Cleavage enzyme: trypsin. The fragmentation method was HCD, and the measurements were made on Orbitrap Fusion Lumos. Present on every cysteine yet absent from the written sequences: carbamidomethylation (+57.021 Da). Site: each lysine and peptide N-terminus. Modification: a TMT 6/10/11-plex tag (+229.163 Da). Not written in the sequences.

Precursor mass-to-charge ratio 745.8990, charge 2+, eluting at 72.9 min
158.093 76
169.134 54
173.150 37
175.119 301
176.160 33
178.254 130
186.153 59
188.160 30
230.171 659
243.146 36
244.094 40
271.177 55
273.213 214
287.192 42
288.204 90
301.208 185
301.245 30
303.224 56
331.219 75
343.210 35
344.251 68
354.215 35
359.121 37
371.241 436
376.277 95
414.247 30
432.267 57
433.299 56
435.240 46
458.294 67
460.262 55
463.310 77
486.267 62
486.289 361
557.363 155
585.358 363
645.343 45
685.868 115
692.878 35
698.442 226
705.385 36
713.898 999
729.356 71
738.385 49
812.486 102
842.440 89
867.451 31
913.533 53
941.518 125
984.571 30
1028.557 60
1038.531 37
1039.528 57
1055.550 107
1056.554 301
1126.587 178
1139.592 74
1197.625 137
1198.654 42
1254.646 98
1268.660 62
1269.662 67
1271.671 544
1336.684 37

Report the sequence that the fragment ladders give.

A neutral mass of 1489.783 Da follows from the precursor at m/z 745.8990 with charge 2+.

Beginning at water plus a proton (19.018), read the y ions from the C-terminus:
y1 175.119: +156.101 = R
y2 288.204: +113.085 = L/I
y3 435.240: +147.036 = M(+15.99)
What is left from the last y ion to MH+: 1055.55 = a stretch that the mass alone does not identify

b ladder, read from the N-terminal end, beginning with a proton (1.007):
b1 301.208: +300.201 = A with the terminal +229.16
b3 486.289: +185.081 = possibly A + N, or G + Q (order not shown)
b4 585.358: +99.069 = V
b5 698.442: +113.084 = L/I
b6 812.486: +114.044 = N
b8 1056.554: +244.068 = possibly D + E (order not shown)
What is left from the last b ion to MH+ less water: 416.23 = a stretch that the mass alone does not identify

Together the steps give A[185.081]VLN[244.068]M(+15.99)LR, with each open stretch written as its mass. Mass does not tell L from I, so L stands for either.

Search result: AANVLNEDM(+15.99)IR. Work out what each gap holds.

185.081 = AN (calculated 185.080)
244.068 = ED (calculated 244.070)
Calculated mass 1489.776 Da; observed 1489.783 Da.

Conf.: very high, 99%
Ions assigned: precursor-64^2 at 713.898, tag ion at 230.171, y3-64 at 371.241, b4 at 585.358, b3 at 486.289, b8 at 1056.554, y1 at 175.119, b5 at 698.442, a1 at 273.213, b1 at 301.208, y10-64 at 1126.587, a4 at 557.363, y9-64 at 1055.550, b6 at 812.486, y2 at 288.204, y7-64 at 842.440, y1-17 at 158.093, b9-64 at 1139.592, y6-64 at 729.356, a2 at 344.251, a3 at 458.294, y4-64 at 486.267, a8 at 1028.557, b8-17 at 1039.528, y2-17 at 271.177, y3 at 435.240, internal-NED at 359.121